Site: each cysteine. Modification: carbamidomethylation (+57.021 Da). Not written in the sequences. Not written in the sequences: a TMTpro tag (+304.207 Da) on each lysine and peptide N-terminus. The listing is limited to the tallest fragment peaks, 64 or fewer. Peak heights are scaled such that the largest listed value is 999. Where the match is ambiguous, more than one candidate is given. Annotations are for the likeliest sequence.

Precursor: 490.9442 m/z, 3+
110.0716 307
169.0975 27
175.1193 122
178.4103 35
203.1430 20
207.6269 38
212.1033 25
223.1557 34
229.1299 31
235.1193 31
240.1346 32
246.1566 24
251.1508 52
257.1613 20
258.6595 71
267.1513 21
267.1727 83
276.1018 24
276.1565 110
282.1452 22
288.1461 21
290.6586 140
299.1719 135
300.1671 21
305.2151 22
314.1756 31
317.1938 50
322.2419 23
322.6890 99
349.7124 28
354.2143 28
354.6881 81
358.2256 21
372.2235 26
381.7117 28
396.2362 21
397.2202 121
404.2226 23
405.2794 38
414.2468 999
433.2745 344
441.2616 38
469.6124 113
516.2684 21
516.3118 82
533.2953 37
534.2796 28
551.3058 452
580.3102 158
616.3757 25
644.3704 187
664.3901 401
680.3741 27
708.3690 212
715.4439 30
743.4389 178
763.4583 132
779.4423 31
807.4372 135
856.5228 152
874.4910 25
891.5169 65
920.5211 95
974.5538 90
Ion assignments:
175.12 y1 +R
246.16 y2 +A
317.19 y3 +A
414.25 y4 +P
207.63 y4^2
551.31 y5 +H
276.16 y5^2
664.39 y6 +L
763.46 y7 +V
891.52 y8 +Q
433.27 b1 +Q
580.31 b2 +M[+15.9949]
708.37 b3 +Q
807.44 b4 +V
920.52 b5 +L
229.13 y2-NH3
300.17 y3-NH3
396.24 y4-H2O
397.22 y4-NH3
534.28 y5-NH3
874.49 y8-NH3
974.55 y9-CH4SO
516.31 b2-CH4SO
644.37 b3-CH4SO
743.44 b4-CH4SO
856.52 b5-CH4SO
405.28 a1
680.37 a3
779.44 a4
469.61 precursor-CH4SO^3
169.10 int. PA
223.16 int. LH-CO
235.12 int. HP
240.13 int. PAA
251.15 int. LH
276.10 int. M[+15.9949]Q
110.07 immonium H
305.22 whole tag
Candidate sequences:
1. QM[+15.9949]QVLHPAAR: 99%
Elemental formula: C57[13C]7H108N18[15N]2O17S
Precursor error: +0.7 ppm
Explained intensity: 82%
Protein: T-complex protein 1 subunit delta (CCT4, P50991)
Taxon: Homo sapiens
Order not shown by the fragments: none

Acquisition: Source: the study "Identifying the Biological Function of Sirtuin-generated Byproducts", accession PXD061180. Source species: Homo sapiens. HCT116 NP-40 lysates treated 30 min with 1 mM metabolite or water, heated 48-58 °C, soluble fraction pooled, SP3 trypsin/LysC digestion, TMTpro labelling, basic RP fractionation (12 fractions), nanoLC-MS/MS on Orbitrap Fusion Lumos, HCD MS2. The sample: strain: HCT116; material: cell lysate; extract: soluble fraction after 48-58 °C heat gradient; multiplexed treatments: water control, O-acetyl-ADP-ribose, ADP-ribose, nicotinamide, NAD, AMP (1 mM each). Proteins were subjected to digestion with trypsin. Run on Orbitrap Fusion Lumos, fragmented with HCD.